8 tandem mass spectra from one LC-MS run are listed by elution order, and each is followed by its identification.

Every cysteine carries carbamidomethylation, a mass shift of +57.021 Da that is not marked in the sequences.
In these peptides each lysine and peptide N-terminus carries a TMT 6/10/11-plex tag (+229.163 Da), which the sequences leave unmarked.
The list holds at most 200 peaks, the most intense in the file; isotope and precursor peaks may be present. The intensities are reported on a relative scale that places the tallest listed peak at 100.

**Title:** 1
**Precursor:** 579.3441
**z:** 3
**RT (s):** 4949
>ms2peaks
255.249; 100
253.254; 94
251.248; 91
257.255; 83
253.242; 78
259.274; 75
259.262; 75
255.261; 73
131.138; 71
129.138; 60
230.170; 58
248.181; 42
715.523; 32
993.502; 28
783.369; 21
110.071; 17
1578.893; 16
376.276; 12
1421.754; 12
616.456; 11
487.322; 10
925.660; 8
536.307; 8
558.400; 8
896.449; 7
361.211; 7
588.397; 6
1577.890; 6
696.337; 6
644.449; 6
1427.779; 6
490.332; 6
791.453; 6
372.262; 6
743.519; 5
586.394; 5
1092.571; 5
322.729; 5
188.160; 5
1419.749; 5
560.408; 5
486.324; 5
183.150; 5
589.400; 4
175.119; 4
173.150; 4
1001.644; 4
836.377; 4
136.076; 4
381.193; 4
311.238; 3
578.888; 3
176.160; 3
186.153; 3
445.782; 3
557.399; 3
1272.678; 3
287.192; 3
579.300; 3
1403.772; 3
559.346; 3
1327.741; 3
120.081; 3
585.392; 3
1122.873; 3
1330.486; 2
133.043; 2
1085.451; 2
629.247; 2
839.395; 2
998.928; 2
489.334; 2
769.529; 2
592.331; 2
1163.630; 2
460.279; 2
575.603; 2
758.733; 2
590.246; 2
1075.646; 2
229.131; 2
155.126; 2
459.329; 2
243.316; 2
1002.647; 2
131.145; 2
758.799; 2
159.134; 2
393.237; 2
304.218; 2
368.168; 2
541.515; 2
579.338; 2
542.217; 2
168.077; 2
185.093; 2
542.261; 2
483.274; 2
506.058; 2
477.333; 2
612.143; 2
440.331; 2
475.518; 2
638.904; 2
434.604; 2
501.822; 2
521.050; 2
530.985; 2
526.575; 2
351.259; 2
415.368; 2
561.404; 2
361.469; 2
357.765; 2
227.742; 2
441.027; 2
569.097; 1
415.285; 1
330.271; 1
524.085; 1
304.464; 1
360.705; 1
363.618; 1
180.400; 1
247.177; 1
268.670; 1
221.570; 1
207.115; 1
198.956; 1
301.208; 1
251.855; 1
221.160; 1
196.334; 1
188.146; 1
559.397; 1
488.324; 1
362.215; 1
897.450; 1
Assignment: GKVPLSCCK (prob. 0.90)
Matched intensity: 25%
Neutral mass: 1735.010 Da
Annotated peaks: 376.276 y1, 536.307 y2, 696.337 y3, 783.369 y4, 896.449 y5, 993.502 y6, 1092.571 y7, 287.192 b1, 644.449 b2, 322.729 b2^2, 743.519 b3, 372.262 b3^2, 477.333 b5^2, 616.456 a2, 715.523 a3, 133.043 Imm-C(cam), 230.170 cleaved tag, 129.138 tag reporter, 131.138 tag reporter, 131.145 tag reporter, 897.450 y5+i

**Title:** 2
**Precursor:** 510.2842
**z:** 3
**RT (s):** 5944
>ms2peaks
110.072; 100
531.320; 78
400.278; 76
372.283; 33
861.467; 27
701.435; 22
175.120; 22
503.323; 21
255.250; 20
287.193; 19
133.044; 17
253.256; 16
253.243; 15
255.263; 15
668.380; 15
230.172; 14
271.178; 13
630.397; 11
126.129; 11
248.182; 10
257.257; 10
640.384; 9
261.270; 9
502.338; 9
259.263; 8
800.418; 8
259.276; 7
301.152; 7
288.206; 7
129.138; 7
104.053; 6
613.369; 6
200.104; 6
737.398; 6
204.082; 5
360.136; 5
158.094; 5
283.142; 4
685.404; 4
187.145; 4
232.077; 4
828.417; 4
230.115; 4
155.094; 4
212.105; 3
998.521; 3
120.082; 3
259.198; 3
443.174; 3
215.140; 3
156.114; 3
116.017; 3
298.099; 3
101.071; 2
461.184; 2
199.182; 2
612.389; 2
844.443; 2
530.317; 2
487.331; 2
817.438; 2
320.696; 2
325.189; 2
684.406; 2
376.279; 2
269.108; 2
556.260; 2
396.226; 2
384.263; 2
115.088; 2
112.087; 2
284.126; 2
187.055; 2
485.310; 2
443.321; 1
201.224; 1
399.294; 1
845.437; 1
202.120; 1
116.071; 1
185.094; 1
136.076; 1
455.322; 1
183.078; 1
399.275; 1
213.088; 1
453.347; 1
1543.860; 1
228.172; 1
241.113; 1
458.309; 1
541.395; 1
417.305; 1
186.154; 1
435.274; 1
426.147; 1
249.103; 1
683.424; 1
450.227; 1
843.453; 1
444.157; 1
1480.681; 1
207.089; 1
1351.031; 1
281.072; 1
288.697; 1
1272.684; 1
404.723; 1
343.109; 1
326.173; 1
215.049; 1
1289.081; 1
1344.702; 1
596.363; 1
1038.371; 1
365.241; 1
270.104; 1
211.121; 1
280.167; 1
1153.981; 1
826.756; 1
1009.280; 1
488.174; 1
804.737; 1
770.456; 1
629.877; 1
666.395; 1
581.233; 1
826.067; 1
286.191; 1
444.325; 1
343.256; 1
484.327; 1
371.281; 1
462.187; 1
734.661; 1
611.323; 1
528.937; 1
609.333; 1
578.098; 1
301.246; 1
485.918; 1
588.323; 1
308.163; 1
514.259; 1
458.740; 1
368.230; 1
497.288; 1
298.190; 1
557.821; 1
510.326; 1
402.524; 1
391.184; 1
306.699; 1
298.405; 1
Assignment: GLMHCAQTILR (prob. 0.99)
Matched intensity: 74%
Protein's organism: Mytilus galloprovincialis
Neutral mass: 1527.831 Da
Annotated peaks: 175.120 y1, 288.206 y2, 502.338 y4, 630.397 y5, 701.435 y6, 861.467 y7, 998.521 y8, 287.193 b1, 400.278 b2, 531.320 b3, 668.380 b4, 828.417 b5, 450.227 b6^2, 514.259 b7^2, 158.094 y1-NH3, 271.178 y2-NH3, 384.263 y3-NH3, 484.327 y4-H2O, 485.310 y4-NH3, 612.389 y5-H2O, 613.369 y5-NH3, 306.699 y5-H2O^2, 683.424 y6-H2O, 684.406 y6-NH3, 843.453 y7-H2O, 844.443 y7-NH3, 259.198 a1, 372.283 a2, 503.323 a3, 640.384 a4, 800.418 a5, 187.145 int. TI-CO, 200.104 int. AQ, 202.120 int. QT-CO, 204.082 int. CA-CO, 212.105 int. QT-H2O, 215.140 int. TI, 230.115 int. QT, 232.077 int. CA, 241.113 int. MH-CO, 269.108 int. MH, 270.104 int. HC-CO, 283.142 int. AQT-H2O, 298.099 int. HC, 301.152 int. AQT, 360.136 int. CAQ, 461.184 int. CAQT, 101.071 Imm-Q, 104.053 Imm-M, 110.072 Imm-H, 112.087 Imm-R-NH3, 133.044 Imm-C(cam), 230.172 cleaved tag, 126.129 tag reporter, 129.138 tag reporter, 462.187 int. CAQT+i

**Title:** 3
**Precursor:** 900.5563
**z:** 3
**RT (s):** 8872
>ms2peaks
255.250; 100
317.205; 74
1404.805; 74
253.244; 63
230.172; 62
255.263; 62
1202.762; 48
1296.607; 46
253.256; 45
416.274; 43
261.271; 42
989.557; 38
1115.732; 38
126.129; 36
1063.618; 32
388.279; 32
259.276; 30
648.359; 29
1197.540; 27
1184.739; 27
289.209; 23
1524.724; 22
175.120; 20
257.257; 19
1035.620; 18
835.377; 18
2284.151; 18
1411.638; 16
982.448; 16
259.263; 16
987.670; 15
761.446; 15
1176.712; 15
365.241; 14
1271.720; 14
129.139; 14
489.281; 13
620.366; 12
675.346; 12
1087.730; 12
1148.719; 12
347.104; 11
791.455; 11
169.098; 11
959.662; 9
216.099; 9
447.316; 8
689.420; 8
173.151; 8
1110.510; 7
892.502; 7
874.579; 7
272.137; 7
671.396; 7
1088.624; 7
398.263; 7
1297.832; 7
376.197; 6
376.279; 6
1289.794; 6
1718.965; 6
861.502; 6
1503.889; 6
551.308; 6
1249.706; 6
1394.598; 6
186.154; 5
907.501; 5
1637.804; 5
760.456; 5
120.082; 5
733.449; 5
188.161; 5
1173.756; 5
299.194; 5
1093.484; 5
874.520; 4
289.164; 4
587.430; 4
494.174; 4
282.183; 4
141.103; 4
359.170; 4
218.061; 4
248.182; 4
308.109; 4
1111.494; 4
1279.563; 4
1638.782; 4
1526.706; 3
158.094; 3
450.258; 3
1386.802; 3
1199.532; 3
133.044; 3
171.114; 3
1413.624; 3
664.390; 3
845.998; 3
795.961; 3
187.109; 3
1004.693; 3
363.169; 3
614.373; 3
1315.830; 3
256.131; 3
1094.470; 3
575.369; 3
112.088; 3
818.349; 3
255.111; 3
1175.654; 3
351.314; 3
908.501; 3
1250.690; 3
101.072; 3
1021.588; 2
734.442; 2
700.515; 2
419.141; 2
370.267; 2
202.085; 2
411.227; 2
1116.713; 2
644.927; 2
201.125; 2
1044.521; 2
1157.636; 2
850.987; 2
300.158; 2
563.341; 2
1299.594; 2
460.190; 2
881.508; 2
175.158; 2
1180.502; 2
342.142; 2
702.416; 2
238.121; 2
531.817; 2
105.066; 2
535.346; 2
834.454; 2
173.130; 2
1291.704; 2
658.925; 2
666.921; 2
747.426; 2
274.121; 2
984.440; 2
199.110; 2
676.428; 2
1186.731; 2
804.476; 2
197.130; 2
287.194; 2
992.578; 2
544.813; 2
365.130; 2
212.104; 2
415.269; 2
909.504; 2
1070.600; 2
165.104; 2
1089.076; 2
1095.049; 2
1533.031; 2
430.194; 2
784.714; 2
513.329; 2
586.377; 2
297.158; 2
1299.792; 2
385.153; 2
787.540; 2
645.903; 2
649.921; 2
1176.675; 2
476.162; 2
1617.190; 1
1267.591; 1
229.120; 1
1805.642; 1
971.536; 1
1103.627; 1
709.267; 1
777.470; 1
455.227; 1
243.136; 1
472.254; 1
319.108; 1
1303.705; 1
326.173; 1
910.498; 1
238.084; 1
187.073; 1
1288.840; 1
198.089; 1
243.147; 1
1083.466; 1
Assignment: KISSIQSIIPALETANQAK (prob. 0.90)
Matched intensity: 19%
Protein's organism: Mytilus galloprovincialis
Neutral mass: 2698.647 Da
Annotated peaks: 376.279 y1, 447.316 y2, 575.369 y3, 689.420 y4, 760.456 y5, 861.502 y6, 1103.627 y8, 1271.720 y10, 587.430 b1, 700.515 b2, 787.540 b3, 874.579 b4, 987.670 b5, 1115.732 b6, 1202.762 b7, 1315.830 b8, 1157.636 y9-NH3, 1184.739 b7-H2O, 1297.832 b8-H2O, 649.921 b8-NH3^2, 1087.730 a6, 101.072 Imm-Q, 230.172 cleaved tag, 126.129 tag reporter, 129.139 tag reporter

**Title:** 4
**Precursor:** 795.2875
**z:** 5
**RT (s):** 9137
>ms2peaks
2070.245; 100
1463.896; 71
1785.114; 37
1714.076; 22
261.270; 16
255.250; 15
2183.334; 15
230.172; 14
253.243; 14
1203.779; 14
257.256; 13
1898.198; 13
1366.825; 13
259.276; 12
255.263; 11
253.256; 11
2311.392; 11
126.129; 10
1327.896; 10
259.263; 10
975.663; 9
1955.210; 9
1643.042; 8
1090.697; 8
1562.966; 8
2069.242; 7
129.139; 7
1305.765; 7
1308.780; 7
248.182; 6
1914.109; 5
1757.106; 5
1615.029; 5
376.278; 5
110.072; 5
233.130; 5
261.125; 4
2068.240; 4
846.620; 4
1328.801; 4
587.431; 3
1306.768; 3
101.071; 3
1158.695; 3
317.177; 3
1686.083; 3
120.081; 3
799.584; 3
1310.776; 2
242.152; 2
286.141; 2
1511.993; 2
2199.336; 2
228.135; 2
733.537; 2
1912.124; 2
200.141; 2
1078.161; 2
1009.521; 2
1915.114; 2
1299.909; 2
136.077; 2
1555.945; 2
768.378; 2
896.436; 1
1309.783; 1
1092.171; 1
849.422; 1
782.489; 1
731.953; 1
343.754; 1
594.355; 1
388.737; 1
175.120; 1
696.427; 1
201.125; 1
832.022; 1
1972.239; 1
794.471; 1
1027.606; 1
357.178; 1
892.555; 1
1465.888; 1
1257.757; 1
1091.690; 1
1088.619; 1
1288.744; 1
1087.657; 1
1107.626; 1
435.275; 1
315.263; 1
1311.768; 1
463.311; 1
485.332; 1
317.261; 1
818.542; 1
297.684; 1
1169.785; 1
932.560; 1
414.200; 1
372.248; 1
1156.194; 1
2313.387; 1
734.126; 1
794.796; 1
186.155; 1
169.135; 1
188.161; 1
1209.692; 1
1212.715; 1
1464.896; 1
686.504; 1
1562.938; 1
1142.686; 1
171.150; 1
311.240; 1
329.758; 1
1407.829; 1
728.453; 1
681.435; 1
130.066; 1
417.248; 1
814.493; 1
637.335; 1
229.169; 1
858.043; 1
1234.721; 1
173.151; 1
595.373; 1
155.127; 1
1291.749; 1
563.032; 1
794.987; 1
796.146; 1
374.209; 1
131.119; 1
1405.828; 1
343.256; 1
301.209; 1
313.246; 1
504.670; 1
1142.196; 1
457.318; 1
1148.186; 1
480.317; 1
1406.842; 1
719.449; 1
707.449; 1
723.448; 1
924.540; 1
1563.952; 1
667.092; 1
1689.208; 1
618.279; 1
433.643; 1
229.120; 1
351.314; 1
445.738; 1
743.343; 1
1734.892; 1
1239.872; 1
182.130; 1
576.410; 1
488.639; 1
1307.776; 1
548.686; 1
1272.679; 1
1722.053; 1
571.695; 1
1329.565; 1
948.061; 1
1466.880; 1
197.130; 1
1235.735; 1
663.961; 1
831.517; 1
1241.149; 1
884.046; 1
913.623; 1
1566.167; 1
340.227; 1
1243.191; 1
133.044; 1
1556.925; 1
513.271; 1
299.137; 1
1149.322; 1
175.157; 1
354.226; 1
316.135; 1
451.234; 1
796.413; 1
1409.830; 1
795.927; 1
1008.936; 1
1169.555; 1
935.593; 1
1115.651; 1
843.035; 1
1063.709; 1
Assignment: KVINGKPSMAAIGDLQVVPYLDELKK (prob. 0.99)
Matched intensity: 59%
Neutral mass: 3971.401 Da
Annotated peaks: 376.278 y1, 733.537 y2, 846.620 y3, 975.663 y4, 1090.697 y5, 1203.779 y6, 1463.896 y8, 488.639 y8^3, 1562.966 y9, 831.517 y10^2, 587.431 b1, 686.504 b2, 343.754 b2^2, 799.584 b3, 913.623 b4, 457.318 b4^2, 1511.993 b8, 504.670 b8^3, 1643.042 b9, 1714.076 b10, 1785.114 b11, 1898.198 b12, 1955.210 b13, 2070.245 b14, 2183.334 b15, 1092.171 b15^2, 728.453 b15^3, 2311.392 b16, 1156.194 b16^2, 723.448 y8-H2O^2, 1686.083 a10, 169.135 int. VP-CO, 197.130 int. VP, 200.141 int. IN-CO, 201.125 int. DL-CO, 228.135 int. IN, 229.120 int. DL, 233.130 int. PY-CO, 242.152 int. LQ, 261.125 int. PY, 286.141 int. IGD, 316.135 int. PSM, 357.178 int. DLQ, 374.209 int. PYL, 414.200 int. GDLQ, 618.279 int. PYLDE, 101.071 Imm-Q, 136.077 Imm-Y, 230.172 cleaved tag, 126.129 tag reporter, 129.139 tag reporter, 1464.896 y8+i, 1465.888 y8+2i, 1466.880 y8+3i
Likely interfering peptide: IHNLSFNCCLQMSDLFR (3+), giving 175.120 y1, 435.275 y3, 480.317 b2, 637.335 y5, 707.449 b4, 768.378 y6, 794.471 b5, 896.436 y7, 1009.521 y8, 1169.555 y9

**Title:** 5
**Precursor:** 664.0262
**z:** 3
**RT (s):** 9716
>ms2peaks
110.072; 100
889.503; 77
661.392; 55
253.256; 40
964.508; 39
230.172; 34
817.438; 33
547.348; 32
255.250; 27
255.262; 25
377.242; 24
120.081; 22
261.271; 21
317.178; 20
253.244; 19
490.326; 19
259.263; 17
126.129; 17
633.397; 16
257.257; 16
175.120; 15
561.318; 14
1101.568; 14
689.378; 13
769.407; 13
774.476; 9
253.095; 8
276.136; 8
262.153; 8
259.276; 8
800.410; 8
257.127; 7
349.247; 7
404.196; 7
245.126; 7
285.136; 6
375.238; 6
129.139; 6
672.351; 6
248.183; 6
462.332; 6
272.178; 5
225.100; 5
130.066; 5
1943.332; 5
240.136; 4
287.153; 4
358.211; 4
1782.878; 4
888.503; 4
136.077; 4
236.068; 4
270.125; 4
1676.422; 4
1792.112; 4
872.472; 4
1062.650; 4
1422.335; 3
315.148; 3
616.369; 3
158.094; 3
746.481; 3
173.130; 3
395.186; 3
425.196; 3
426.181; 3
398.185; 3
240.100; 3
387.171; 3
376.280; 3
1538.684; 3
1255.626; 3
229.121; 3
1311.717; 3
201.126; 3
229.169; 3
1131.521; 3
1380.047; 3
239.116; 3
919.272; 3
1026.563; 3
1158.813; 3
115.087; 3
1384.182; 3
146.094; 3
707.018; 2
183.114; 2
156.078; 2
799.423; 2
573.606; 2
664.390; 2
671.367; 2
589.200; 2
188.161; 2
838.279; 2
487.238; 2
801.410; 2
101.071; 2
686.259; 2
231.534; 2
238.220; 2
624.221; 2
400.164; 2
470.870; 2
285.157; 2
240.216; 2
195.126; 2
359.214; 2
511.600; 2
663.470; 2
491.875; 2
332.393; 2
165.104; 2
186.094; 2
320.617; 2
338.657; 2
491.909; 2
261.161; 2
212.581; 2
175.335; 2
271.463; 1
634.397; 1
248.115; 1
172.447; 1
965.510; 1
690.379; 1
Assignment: FLGNLDHFQQWLSR (prob. 0.99)
Matched intensity: 64%
Protein's organism: Mytilus galloprovincialis
Neutral mass: 1989.057 Da
Annotated peaks: 175.120 y1, 262.153 y2, 375.238 y3, 561.318 y4, 689.378 y5, 817.438 y6, 964.508 y7, 1101.568 y8, 377.242 b1, 490.326 b2, 547.348 b3, 661.392 b4, 774.476 b5, 889.503 b6, 1026.563 b7, 158.094 y1-NH3, 245.126 y2-NH3, 358.211 y3-NH3, 671.367 y5-H2O, 672.351 y5-NH3, 799.423 y6-H2O, 800.410 y6-NH3, 872.472 b6-NH3, 349.247 a1, 462.332 a2, 633.397 a4, 746.481 a5, 173.130 int. LS-CO, 183.114 int. LS-H2O, 201.126 int. LS, 225.100 int. DH-CO, 229.121 int. LD, 253.095 int. DH, 257.127 int. QQ, 276.136 int. FQ, 285.136 int. HF, 285.157 int. LGN, 287.153 int. QW-CO, 315.148 int. QW, 400.164 int. DHF, 404.196 int. FQQ, 101.071 Imm-Q, 110.072 Imm-H, 120.081 Imm-F, 230.172 cleaved tag, 126.129 tag reporter, 129.139 tag reporter, 359.214 y3-NH3+i, 634.397 a4+i, 690.379 y5+i, 801.410 y6-NH3+i, 965.510 y7+i

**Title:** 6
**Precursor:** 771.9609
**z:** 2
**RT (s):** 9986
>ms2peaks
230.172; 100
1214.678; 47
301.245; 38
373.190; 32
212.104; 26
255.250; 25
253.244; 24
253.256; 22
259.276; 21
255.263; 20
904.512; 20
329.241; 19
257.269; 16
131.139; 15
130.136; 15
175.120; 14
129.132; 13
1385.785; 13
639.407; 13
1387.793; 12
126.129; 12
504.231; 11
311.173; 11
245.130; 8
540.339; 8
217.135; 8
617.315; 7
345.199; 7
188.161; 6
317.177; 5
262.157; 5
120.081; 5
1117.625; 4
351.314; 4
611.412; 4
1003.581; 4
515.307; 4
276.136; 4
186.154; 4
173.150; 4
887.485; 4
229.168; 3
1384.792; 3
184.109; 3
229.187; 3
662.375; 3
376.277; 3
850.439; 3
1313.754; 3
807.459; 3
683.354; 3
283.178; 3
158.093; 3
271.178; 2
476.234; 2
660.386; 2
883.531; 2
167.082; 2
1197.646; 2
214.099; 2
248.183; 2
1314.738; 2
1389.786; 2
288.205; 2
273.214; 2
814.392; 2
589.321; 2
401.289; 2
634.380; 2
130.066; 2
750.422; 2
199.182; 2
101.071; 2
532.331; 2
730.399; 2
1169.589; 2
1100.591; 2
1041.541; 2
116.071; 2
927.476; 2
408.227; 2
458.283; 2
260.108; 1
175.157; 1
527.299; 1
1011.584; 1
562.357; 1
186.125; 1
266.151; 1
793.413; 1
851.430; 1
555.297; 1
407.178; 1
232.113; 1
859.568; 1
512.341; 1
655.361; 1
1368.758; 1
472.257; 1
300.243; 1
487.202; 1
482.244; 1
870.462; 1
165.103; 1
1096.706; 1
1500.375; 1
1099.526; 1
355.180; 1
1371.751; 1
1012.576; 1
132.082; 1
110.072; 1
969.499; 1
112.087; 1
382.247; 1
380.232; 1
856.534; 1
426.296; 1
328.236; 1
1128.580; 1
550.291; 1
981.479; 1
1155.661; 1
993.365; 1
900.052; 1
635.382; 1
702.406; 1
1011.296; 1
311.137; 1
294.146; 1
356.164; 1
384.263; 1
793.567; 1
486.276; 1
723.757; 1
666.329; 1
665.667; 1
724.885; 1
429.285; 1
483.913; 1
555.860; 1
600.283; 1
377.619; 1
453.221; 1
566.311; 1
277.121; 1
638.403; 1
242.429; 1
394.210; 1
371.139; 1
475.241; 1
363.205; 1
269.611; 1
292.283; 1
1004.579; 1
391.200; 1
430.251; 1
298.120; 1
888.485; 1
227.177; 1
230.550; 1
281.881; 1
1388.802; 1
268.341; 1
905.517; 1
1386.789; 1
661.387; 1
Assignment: VPNVPFQMLLR (prob. 0.99)
Matched intensity: 56%
Protein's organism: Mytilus galloprovincialis
Neutral mass: 1541.907 Da
Annotated peaks: 175.120 y1, 288.205 y2, 401.289 y3, 532.331 y4, 660.386 y5, 807.459 y6, 904.512 y7, 1003.581 y8, 1117.625 y9, 1214.678 y10, 329.241 b1, 426.296 b2, 540.339 b3, 639.407 b4, 883.531 b6, 1011.584 b7, 158.093 y1-NH3, 271.178 y2-NH3, 384.263 y3-NH3, 515.307 y4-NH3, 887.485 y7-NH3, 1100.591 y9-NH3, 1197.646 y10-NH3, 301.245 a1, 512.341 a3, 611.412 a4, 311.173 int. PNV, 373.190 int. PFQ, 407.178 int. FQM, 408.227 int. PNVP, 472.257 int. VPFQ, 486.276 int. QMLL, 504.231 int. PFQM, 555.297 int. PNVPF, 617.315 int. PFQML, 683.354 int. PNVPFQ, 730.399 int. PFQMLL, 101.071 Imm-Q, 112.087 Imm-R-NH3, 120.081 Imm-F, 230.172 cleaved tag, 126.129 tag reporter, 129.132 tag reporter, 130.136 tag reporter, 131.139 tag reporter, 661.387 y5+i, 888.485 y7-NH3+i, 905.517 y7+i, 1004.579 y8+i
Likely interfering peptide: DLGFMGMWK (2+), giving 376.277 y1, 458.283 b2, 562.357 y2, 662.375 b4, 750.422 y4, 793.413 b5, 850.439 b6, 981.479 b7

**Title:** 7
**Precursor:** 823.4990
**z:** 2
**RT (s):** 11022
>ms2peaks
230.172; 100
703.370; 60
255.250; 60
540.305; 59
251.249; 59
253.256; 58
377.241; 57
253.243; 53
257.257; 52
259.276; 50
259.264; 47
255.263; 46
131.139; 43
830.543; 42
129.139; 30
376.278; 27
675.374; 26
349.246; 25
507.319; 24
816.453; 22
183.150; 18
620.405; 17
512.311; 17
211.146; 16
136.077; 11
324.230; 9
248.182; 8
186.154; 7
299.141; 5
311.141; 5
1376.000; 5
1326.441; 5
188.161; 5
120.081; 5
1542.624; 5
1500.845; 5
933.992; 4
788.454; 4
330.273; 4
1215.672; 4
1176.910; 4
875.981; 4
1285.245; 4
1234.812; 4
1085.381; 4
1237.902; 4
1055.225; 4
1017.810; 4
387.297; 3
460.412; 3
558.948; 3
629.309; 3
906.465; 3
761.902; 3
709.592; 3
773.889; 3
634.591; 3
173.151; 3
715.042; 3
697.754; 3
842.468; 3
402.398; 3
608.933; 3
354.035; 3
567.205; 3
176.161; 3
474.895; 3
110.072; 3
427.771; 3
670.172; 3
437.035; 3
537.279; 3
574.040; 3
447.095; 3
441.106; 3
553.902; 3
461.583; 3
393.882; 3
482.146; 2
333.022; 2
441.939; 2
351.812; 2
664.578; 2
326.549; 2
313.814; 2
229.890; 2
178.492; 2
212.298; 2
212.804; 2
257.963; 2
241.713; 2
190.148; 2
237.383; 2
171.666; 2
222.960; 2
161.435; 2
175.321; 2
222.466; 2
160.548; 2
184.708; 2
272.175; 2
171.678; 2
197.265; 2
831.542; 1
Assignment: FYYLPIIMK (prob. 0.99)
Matched intensity: 46%
Neutral mass: 1644.983 Da
Annotated peaks: 376.278 y1, 507.319 y2, 620.405 y3, 830.543 y5, 377.241 b1, 540.305 b2, 703.370 b3, 816.453 b4, 349.246 a1, 512.311 a2, 675.374 a3, 788.454 a4, 324.230 int. LPI, 120.081 Imm-F, 136.077 Imm-Y, 230.172 cleaved tag, 129.139 tag reporter, 131.139 tag reporter, 831.542 y5+i

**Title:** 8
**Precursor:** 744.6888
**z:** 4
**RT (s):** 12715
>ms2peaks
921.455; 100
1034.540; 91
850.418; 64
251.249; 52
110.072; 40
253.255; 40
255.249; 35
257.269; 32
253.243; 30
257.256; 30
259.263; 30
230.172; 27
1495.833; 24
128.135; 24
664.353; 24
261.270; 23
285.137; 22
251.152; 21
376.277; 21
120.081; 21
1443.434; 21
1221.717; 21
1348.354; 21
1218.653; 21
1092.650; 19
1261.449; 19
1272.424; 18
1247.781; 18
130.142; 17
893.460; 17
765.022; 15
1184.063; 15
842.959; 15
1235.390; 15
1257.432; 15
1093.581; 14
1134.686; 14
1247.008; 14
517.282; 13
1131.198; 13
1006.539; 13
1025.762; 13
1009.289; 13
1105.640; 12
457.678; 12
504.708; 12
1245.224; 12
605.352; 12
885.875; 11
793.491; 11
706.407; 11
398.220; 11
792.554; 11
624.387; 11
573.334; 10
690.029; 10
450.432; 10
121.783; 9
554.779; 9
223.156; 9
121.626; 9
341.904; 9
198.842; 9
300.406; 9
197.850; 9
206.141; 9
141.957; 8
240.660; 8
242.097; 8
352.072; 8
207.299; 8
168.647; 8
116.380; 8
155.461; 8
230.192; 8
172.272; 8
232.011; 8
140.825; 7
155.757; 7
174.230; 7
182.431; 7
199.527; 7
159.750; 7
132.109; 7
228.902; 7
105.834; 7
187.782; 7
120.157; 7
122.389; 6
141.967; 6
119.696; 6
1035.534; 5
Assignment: GTEFEGAIIALFHLIATKNDK (prob. 0.99)
Matched intensity: 38%
Protein's organism: Mytilus galloprovincialis
Neutral mass: 2974.726 Da
Annotated peaks: 376.277 y1, 605.352 y3, 1134.686 y6, 1247.781 y7, 624.387 y7^2, 517.282 b3, 664.353 b4, 850.418 b6, 921.455 b7, 1034.540 b8, 1218.653 b10, 1221.717 y18-NH3^2, 893.460 a7, 1006.539 a8, 398.220 int. LFH, 110.072 Imm-H, 120.081 Imm-F, 230.172 cleaved tag, 128.135 tag reporter, 130.142 tag reporter, 1035.534 b8+i

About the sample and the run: Organism: Mytilus galloprovincialis. The study tests how two cryoprotectants, dimethyl sulfoxide and ethylene glycol, affect Mediterranean mussel oocytes, either alone with flash freezing or followed by monitored slow freezing, against seawater controls. Oocytes from four females were split into five treatments. The 20 samples were TMT-labelled and pooled, so each run holds a mix of conditions. Recorded for this sample: material: oocytes; multiplexed conditions: seawater control, DMSO 1.5 M, ethylene glycol 1.5 M, each cryoprotectant with flash freezing or monitored slow freezing; fraction: 8. Proteolytic enzyme: trypsin. The instrument was LTQ Orbitrap Elite.